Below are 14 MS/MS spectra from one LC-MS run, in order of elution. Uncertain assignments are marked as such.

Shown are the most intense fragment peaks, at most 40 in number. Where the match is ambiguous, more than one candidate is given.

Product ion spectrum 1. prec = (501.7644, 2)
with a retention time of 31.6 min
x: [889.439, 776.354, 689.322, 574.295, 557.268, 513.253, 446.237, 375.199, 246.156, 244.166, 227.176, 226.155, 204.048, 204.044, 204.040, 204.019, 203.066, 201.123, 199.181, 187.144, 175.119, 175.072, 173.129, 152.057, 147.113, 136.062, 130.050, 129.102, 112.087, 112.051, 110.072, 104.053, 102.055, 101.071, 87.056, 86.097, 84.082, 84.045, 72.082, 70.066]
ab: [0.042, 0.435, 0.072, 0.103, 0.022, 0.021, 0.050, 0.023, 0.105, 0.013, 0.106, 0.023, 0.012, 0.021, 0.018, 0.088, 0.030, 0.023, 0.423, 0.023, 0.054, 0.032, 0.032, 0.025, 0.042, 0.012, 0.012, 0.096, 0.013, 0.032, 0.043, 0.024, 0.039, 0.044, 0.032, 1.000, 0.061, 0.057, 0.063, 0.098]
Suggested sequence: LLSDQAEAR, very strong, 99%
Fragment assignments: E-H2O immonium (84.045) | L/I immonium (86.097) | Q immonium (101.071) | E immonium (102.055) | R-NH3 immonium (112.087) | int(LS-CO) (173.129) | int(SD-CO) (175.072) | y1 (175.119) | a2 (199.181) | int(LS) (201.123) | int(SD) (203.066) | b2 (227.176) | y2 (246.156) | y3 (375.199) | y4 (446.237) | y5-NH3 (557.268) | y5 (574.295) | y6 (689.322) | y7 (776.354) | y8 (889.439)

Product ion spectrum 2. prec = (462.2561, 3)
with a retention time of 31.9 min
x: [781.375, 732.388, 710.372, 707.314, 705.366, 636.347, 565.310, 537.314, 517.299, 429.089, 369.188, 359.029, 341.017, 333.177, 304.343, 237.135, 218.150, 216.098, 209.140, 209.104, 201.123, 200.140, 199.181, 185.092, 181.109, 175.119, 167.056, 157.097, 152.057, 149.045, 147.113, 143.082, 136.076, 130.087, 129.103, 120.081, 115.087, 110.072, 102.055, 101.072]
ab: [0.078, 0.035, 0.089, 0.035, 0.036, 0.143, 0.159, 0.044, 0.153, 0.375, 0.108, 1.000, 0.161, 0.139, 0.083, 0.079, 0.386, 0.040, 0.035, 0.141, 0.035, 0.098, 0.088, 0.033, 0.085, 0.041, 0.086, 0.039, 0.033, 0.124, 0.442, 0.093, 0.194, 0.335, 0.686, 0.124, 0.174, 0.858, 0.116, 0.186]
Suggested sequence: QTRPVASQALDAK, strong, 90%
Fragment assignments: a1 (101.072) | y1-H2O (129.103) | y1-NH3 (130.087) | y1 (147.113) | y2-H2O (200.140) | y2-NH3 (201.123) | y2 (218.150) | y3 (333.177) | b3-NH3 (369.188) | y5 (517.299) | b5-NH3 (565.310) | b6-NH3 (636.347) | y7 (732.388)

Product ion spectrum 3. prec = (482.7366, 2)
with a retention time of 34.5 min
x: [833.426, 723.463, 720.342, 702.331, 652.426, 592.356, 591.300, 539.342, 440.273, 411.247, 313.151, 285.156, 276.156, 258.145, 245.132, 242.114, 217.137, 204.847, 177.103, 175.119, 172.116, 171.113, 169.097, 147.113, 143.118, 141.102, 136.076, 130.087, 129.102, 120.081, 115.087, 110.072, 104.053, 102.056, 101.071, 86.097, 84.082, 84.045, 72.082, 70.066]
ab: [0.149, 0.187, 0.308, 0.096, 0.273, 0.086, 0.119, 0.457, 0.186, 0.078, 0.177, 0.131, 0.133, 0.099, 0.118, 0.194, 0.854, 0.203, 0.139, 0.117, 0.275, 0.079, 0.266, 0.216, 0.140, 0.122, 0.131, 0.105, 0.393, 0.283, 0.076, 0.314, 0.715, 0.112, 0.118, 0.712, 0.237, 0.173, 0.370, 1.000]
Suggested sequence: MLEESVEK, strong, 95%
Fragment assignments: V immonium (72.082) | E-H2O immonium (84.045) | K-NH3 immonium (84.082) | L/I immonium (86.097) | E immonium (102.056) | M immonium (104.053) | y1-H2O (129.102) | y1-NH3 (130.087) | y1 (147.113) | a2 (217.137) | b2 (245.132) | y2-H2O (258.145) | y2 (276.156) | y5 (591.300) | y6-H2O (702.331) | y6 (720.342) | y7 (833.426)

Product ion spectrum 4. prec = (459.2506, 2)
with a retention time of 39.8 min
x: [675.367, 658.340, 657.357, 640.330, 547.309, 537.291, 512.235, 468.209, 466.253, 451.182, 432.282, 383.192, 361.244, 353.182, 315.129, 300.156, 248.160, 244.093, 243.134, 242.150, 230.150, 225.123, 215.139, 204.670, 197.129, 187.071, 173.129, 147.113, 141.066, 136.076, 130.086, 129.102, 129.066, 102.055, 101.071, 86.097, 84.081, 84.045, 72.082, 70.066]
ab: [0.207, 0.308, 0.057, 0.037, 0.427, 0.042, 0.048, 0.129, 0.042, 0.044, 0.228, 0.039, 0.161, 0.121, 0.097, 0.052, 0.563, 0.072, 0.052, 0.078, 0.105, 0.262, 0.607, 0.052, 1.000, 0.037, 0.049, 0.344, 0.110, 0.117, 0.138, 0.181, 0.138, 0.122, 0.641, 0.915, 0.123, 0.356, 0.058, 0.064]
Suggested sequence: ELQDALTK, very strong, 98%
Fragment assignments: E-H2O immonium (84.045) | K-NH3 immonium (84.081) | L/I immonium (86.097) | Q immonium (101.071) | a1 (102.055) | y1-H2O (129.102) | y1-NH3 (130.086) | y1 (147.113) | int(DA) (187.071) | a2 (215.139) | b2-H2O (225.123) | y2-H2O (230.150) | int(LQ) (242.150) | b2 (243.134) | int(QD) (244.093) | y2 (248.160) | int(DAL) (300.156) | int(QDA) (315.129) | b3-H2O (353.182) | y3 (361.244) | y4 (432.282) | b4-H2O (468.209) | y5 (547.309) | y6-H2O (657.357) | y6-NH3 (658.340) | y6 (675.367)

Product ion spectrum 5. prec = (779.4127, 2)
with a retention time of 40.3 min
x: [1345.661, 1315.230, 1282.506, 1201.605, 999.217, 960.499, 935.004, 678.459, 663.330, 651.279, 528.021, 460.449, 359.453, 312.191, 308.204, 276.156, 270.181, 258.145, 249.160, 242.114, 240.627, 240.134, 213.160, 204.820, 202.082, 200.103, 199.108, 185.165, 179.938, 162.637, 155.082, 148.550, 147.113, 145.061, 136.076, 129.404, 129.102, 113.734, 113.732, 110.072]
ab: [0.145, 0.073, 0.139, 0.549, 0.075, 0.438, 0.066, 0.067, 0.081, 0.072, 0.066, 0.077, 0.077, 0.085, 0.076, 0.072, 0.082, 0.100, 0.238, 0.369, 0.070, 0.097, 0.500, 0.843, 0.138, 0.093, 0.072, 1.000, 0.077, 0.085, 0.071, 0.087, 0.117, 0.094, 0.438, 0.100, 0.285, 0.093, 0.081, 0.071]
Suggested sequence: VIGSPGSPTVSEGATAK, moderate, 80%; anything else, very weak, 20%
Fragment assignments: y1-H2O (129.102) | y1 (147.113) | a2 (185.165) | b2 (213.160) | int(IGS-H2O) (240.134) | int(GSP) (242.114) | int(IGS) (258.145) | b3 (270.181) | y7 (663.330) | y10 (960.499) | y13 (1201.605) | y15 (1345.661)

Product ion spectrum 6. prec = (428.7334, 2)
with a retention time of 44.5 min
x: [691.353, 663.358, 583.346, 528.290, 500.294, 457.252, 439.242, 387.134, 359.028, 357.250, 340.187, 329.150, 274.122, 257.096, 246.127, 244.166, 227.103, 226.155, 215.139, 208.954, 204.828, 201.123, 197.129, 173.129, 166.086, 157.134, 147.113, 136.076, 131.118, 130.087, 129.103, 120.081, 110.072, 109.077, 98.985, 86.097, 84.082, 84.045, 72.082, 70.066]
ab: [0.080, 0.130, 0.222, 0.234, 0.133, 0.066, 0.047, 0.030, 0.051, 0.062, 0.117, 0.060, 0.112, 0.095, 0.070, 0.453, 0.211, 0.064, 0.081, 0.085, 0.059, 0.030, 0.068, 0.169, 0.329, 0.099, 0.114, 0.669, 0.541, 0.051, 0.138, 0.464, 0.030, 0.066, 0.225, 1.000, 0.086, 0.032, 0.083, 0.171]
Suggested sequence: LC(cam)PEIPK, moderate, 70%; anything else, very weak, 30%
Fragment assignments: P immonium (70.066) | E-H2O immonium (84.045) | K-NH3 immonium (84.082) | L/I immonium (86.097) | y1-H2O (129.103) | y1-NH3 (130.087) | y1 (147.113) | y2-H2O (226.155) | y2 (244.166) | a2 (246.127) | b2 (274.122) | int(PEI) (340.187) | y3 (357.250) | int(C(cam)PE) (387.134) | y5 (583.346)

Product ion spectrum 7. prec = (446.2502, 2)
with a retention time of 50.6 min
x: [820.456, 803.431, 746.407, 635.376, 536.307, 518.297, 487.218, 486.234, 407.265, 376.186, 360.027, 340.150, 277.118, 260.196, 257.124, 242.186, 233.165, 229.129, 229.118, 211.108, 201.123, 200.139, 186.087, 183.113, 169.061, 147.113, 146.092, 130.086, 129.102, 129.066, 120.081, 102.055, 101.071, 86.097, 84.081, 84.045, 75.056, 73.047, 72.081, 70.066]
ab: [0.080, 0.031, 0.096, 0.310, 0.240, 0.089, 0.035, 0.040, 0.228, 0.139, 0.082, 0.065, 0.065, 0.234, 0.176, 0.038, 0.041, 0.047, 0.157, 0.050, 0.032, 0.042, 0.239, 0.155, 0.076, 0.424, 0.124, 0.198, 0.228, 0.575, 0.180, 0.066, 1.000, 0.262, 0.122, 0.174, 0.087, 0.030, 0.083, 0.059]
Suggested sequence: AGQVEFLK, very strong, 99%
Fragment assignments: V immonium (72.081) | E-H2O immonium (84.045) | K-NH3 immonium (84.081) | L/I immonium (86.097) | a2 (101.071) | E immonium (102.055) | F immonium (120.081) | b2 (129.066) | y1-H2O (129.102) | y1-NH3 (130.086) | y1 (147.113) | int(GQ) (186.087) | int(VE-CO) (201.123) | int(VE-H2O) (211.108) | int(VE) (229.118) | a3 (229.129) | y2-H2O (242.186) | b3 (257.124) | y2 (260.196) | int(EF) (277.118) | int(VEF) (376.186) | y3 (407.265) | y4-H2O (518.297) | y4 (536.307) | y5 (635.376) | y6-NH3 (746.407) | y7-NH3 (803.431) | y7 (820.456)

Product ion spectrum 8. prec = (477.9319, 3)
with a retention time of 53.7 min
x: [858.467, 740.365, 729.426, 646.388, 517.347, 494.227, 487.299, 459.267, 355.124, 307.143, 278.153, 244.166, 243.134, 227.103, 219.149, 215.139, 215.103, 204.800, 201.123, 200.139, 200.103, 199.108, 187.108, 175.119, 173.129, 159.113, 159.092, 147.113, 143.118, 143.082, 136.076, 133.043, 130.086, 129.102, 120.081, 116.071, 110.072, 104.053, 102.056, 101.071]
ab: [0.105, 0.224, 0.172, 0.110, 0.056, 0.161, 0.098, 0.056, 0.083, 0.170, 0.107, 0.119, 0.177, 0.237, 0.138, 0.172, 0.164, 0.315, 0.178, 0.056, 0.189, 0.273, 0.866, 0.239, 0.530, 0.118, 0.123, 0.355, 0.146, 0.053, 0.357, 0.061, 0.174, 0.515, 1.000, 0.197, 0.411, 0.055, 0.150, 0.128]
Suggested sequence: unidentified

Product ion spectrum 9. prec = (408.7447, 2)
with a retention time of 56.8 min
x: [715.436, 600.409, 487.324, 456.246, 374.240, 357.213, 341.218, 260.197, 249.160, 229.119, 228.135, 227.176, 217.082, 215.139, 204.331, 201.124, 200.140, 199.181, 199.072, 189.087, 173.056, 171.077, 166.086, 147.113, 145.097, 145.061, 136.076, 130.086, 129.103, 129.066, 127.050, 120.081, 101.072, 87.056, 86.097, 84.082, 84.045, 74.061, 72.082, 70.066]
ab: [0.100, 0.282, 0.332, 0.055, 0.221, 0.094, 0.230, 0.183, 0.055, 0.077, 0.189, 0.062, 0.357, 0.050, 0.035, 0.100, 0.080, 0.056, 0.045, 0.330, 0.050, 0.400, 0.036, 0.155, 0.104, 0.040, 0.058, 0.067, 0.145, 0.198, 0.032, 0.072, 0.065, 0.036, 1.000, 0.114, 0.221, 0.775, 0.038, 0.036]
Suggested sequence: TDILNLK, very strong, 98%
Fragment assignments: a1 (74.061) | K-NH3 immonium (84.082) | L/I immonium (86.097) | N immonium (87.056) | y1-H2O (129.103) | y1-NH3 (130.086) | y1 (147.113) | a2 (189.087) | b2-H2O (199.072) | int(IL-CO) (199.181) | int(LN-CO) (200.140) | int(DI-CO) (201.124) | b2 (217.082) | int(IL) (227.176) | int(LN) (228.135) | int(DI) (229.119) | y2 (260.197) | int(ILN) (341.218) | y3-NH3 (357.213) | y3 (374.240) | int(DILN) (456.246) | y4 (487.324) | y5 (600.409) | y6 (715.436)

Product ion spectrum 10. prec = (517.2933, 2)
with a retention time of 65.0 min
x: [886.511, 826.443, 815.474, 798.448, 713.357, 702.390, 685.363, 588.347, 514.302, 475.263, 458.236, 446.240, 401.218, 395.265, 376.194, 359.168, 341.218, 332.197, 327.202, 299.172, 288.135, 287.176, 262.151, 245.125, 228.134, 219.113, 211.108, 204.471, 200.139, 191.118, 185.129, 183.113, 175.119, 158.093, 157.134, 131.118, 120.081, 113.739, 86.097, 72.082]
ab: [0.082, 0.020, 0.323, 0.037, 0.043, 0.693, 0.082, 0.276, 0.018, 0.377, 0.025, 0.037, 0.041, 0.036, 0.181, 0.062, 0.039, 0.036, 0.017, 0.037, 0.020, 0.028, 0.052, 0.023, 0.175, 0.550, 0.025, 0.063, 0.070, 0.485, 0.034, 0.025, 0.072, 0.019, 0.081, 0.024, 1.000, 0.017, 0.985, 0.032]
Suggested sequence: FALNASGVVR, strong, 85%; anything else, very weak, 15%
Fragment assignments: V immonium (72.082) | L/I immonium (86.097) | F immonium (120.081) | int(AL-CO) (157.134) | y1-NH3 (158.093) | y1 (175.119) | int(AL) (185.129) | a2 (191.118) | int(LN-CO) (200.139) | b2 (219.113) | int(LN) (228.134) | int(ALN) (299.172) | b3 (332.197) | b4 (446.240) | y6 (588.347) | y7-NH3 (685.363) | y7 (702.390) | y8-NH3 (798.448) | y8 (815.474) | y9 (886.511)

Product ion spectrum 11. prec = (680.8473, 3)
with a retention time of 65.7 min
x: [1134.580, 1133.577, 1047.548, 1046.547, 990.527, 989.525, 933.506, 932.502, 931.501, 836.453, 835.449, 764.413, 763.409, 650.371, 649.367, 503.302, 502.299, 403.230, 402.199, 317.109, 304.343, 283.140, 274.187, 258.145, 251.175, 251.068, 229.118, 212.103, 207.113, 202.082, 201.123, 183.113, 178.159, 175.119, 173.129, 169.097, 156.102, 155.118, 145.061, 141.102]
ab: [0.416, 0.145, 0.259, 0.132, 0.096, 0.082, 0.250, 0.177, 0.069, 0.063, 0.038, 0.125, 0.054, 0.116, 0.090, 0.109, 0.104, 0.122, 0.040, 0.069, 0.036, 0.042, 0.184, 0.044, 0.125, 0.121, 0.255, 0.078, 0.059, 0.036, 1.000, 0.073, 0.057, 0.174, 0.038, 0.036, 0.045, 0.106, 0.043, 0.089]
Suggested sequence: unassigned

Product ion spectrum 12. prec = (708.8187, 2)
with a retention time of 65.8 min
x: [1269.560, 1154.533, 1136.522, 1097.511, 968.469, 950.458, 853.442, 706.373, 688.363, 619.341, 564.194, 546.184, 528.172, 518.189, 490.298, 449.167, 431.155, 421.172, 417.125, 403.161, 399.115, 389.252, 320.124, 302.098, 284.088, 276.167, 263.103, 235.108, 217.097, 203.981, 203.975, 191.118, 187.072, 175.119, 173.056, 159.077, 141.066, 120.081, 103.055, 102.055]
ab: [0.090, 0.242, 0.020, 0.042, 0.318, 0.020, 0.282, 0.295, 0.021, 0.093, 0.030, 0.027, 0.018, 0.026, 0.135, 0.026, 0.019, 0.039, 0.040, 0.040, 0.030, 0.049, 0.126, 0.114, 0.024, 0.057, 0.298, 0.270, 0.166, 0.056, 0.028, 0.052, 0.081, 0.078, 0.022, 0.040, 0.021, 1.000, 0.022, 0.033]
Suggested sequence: FDADDVMYRER, weak, 45%; anything else, weak, 55%
Fragment assignments: E immonium (102.055) | F immonium (120.081) | int(DA-CO) (159.077) | y1 (175.119) | int(DA) (187.072) | a2 (235.108) | b2 (263.103) | int(DAD) (302.098) | int(DADD) (417.125) | a4 (421.172) | b4-H2O (431.155) | b4 (449.167) | b5-H2O (546.184) | b5 (564.194) | y6 (853.442) | y7-H2O (950.458) | y7 (968.469) | y9-H2O (1136.522) | y9 (1154.533) | y10 (1269.560)

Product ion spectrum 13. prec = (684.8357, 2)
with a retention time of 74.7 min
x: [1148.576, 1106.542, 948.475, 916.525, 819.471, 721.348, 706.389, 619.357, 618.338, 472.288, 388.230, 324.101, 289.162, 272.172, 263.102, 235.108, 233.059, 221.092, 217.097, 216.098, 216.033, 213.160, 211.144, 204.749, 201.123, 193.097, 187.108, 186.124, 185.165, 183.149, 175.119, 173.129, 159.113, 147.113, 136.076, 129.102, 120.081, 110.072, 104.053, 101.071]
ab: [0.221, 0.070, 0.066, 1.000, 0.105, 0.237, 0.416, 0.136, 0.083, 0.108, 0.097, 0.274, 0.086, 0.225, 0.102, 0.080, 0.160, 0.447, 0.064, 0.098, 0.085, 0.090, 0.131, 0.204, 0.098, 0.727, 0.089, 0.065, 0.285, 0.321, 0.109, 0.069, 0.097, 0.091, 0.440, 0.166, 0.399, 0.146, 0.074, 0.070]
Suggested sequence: no reliable match

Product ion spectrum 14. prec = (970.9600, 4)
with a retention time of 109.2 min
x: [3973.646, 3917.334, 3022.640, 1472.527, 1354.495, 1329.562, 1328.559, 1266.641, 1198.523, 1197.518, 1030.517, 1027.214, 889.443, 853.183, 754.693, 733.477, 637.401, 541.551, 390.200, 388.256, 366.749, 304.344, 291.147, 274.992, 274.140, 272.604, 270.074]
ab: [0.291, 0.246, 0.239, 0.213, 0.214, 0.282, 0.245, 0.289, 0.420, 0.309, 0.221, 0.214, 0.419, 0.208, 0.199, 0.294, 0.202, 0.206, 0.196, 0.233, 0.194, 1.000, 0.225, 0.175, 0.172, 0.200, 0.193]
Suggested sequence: unknown

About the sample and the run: The protease here was trypsin. Run on Q Exactive.